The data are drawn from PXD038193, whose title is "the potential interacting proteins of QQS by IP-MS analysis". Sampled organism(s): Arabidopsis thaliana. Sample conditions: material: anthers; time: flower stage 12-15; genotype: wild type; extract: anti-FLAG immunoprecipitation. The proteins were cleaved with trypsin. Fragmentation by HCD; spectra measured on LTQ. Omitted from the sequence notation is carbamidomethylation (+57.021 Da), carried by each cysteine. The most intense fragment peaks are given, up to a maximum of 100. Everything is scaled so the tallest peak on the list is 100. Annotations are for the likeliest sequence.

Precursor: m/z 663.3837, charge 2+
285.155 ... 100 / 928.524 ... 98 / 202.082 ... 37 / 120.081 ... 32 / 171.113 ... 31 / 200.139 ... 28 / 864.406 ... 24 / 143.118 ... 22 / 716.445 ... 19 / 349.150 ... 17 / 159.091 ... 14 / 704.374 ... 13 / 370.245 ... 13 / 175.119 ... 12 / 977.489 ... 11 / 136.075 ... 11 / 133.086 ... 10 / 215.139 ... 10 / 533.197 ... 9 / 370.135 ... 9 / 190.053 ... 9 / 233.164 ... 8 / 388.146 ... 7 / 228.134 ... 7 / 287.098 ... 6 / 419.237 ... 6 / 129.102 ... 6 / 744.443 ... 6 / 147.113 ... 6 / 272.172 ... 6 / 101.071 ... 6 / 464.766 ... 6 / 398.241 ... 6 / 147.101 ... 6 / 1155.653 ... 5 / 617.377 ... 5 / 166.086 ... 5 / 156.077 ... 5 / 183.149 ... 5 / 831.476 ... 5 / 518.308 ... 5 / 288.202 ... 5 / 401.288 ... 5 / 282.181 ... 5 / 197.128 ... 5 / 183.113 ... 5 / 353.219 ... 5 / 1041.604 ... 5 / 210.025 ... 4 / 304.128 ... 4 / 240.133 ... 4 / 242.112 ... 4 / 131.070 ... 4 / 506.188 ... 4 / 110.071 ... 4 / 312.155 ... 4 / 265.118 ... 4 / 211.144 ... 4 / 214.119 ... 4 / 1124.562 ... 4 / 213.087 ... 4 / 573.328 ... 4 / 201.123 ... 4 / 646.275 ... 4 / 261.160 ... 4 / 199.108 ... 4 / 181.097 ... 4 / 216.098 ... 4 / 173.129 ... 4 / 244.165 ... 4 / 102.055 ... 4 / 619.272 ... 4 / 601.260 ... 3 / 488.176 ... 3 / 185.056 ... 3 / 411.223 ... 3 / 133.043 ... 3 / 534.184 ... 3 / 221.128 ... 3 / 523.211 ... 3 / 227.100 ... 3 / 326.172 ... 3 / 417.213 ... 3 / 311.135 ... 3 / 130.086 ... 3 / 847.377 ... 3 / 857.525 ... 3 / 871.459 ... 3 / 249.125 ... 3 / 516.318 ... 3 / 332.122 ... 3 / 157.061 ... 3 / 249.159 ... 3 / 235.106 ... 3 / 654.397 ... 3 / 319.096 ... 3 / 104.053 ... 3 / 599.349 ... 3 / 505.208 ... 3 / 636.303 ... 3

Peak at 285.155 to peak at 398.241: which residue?
The difference is 113.086, which corresponds to leucine or isoleucine (L/I), residue mass 113.084.

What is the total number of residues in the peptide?
It has 12 residues.

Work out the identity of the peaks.
y1 175.119
y2 272.172
y3 419.237
y4 518.308
y5 617.377
y6 716.445
y7 831.476
y8 928.524
y8 2+ 464.766
y9 1041.604
y10 1155.653
b2 171.113
b3 285.155
b4 398.241
a2 143.118
a4 370.245
internal-IP-CO 183.149
internal-NI-CO 200.139
internal-IP 211.144
internal-PD 213.087
internal-VN 214.119
internal-NI 228.134
internal-PDV 312.155
internal-IPD 326.172
internal-PDVV 411.223
immonium F 120.081

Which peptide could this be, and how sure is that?
AVNIPDVVVFPR
Reliability: 99%
Runners-up: none found

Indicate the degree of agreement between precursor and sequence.
That is an error of +1.9 ppm, since the calculated m/z is 663.3824.

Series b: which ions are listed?
b2, b3 and b4.